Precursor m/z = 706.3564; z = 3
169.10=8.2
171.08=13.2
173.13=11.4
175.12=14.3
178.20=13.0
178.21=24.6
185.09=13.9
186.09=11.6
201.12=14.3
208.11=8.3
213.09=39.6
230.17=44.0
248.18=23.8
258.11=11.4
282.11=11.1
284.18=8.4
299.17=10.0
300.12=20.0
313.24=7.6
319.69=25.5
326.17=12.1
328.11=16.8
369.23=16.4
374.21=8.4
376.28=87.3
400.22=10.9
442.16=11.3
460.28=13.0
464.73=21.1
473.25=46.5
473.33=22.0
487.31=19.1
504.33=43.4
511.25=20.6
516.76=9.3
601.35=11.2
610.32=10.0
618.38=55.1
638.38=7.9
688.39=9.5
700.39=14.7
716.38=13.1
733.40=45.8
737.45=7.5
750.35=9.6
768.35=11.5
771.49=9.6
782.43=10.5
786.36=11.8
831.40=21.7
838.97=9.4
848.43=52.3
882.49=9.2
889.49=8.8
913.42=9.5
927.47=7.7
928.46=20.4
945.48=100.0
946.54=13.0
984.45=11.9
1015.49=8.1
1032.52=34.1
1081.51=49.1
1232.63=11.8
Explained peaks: b2-H2O at 171.08 | internal SL-CO at 173.13 | internal SP at 185.09 | internal GQ at 186.09 | internal SL at 201.12 | internal PD at 213.09 | cleaved tag at 230.17 | b3-H2O at 258.11 | internal SPD-H2O at 282.11 | internal LGQ at 299.17 | internal SPD at 300.12 | internal PDL at 326.17 | internal PDD at 328.11 | y1 at 376.28 | internal PDDN at 442.16 | y6-NH3++ at 464.73 | y6++ at 473.25 | y2-NH3 at 487.31 | y2 at 504.33 | internal PDLGQ at 511.25 | y7++ at 516.76 | y3-NH3 at 601.35 | internal PDLGQV at 610.32 | y3 at 618.38 | y4-NH3 at 716.38 | y4 at 733.40 | b8-H2O at 768.35 | b8 at 786.36 | y5-NH3 at 831.40 | y5 at 848.43 | y6-H2O at 927.47 | y6-NH3 at 928.46 | y6 at 945.48 | y7-NH3 at 1015.49 | y7 at 1032.52 | y9 at 1232.63
Peptide: TSSPDLGQVSLSPDDNQK[+229.1629] (very high, 99%)
Theoretical neutral mass: 2116.0487 Da | Precursor mass error: -0.6 ppm | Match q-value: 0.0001 | Protein match: Coagulation factor V (F5, O88783) | Residues: 1229-1246 | Neutral mass: 2116.047 Da | Order not shown by the fragments: T1-Q8, S10-L11

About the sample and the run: The material is from Mus musculus. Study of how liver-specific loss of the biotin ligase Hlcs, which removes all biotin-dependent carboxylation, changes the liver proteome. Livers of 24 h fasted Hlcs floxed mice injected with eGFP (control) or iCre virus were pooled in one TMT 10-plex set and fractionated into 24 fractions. The sample: run type: fraction series; material: liver; genotype: Hlcs floxed; time: 24 h fasted; tmt mix: eGFP-injected control and iCre-injected Hlcs liver knockout; fraction: 10. The proteins were cleaved with trypsin. Acquisition: HCD on Orbitrap Fusion Lumos.